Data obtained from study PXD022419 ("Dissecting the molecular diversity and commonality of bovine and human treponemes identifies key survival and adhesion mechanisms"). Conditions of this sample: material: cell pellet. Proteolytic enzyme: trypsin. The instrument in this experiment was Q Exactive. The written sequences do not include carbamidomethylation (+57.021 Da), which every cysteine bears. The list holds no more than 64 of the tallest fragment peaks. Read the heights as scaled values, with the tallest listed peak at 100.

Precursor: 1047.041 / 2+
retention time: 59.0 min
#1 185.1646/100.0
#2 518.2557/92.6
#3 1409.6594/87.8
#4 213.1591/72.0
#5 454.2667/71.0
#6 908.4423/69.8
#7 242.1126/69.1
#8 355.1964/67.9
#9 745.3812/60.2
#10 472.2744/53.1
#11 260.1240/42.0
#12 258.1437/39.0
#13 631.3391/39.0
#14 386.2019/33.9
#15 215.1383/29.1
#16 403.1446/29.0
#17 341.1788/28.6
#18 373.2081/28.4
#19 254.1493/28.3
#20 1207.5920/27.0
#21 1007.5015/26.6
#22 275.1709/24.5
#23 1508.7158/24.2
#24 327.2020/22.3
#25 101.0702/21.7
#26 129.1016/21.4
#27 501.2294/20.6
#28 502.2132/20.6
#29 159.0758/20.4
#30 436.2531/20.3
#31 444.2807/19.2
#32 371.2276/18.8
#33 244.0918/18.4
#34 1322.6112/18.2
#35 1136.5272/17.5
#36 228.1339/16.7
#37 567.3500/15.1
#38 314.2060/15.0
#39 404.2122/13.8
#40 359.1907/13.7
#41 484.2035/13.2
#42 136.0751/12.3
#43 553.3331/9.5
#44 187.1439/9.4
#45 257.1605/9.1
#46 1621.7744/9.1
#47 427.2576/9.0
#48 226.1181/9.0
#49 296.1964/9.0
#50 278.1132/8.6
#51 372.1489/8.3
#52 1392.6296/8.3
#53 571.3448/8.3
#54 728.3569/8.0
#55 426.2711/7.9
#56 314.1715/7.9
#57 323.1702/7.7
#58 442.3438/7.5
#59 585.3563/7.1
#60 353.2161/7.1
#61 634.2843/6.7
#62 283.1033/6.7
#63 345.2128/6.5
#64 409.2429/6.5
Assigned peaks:
| m/z | ion |
|---|---|
| 101.0702 | immonium Q |
| 129.1016 | y1-H2O |
| 136.0751 | immonium Y |
| 159.0758 | internal-TG |
| 185.1646 | a2 |
| 187.1439 | internal-IT-CO |
| 213.1591 | b2 |
| 215.1383 | internal-IT |
| 228.1339 | internal-NI |
| 242.1126 | internal-TGT-H2O |
| 244.0918 | internal-NE |
| 257.1605 | y2-H2O |
| 258.1437 | y2-NH3 |
| 260.1240 | internal-TGT |
| 275.1709 | y2 |
| 278.1132 | internal-YN |
| 296.1964 | b3-H2O |
| 314.2060 | b3 |
| 353.2161 | b4-H2O |
| 371.2276 | b4 |
| 372.1489 | internal-NEQ |
| 373.2081 | internal-ITGT |
| 386.2019 | y3-H2O |
| 403.1446 | internal-SDAE |
| 404.2122 | y3 |
| 444.2807 | a5 |
| 454.2667 | b5-H2O |
| 472.2744 | b5 |
| 501.2294 | y4-NH3 |
| 518.2557 | y4 |
| 567.3500 | b6-H2O |
| 585.3563 | b6 |
| 631.3391 | y5 |
| 728.3569 | y6-NH3 |
| 745.3812 | y6 |
| 908.4423 | y7 |
| 1007.5015 | y8 |
| 1207.5920 | y10 |
| 1322.6112 | y11 |
| 1392.6296 | y12-NH3 |
| 1409.6594 | y12 |
| 1508.7158 | y13 |
Proposed sequence: VITGTLVSDAEVYNINEQK - 0.99
Modified residues: none; Molecular formula: C91H149N23O33; Order not shown by the fragments: V1-I2, A10-E11, Q18-K19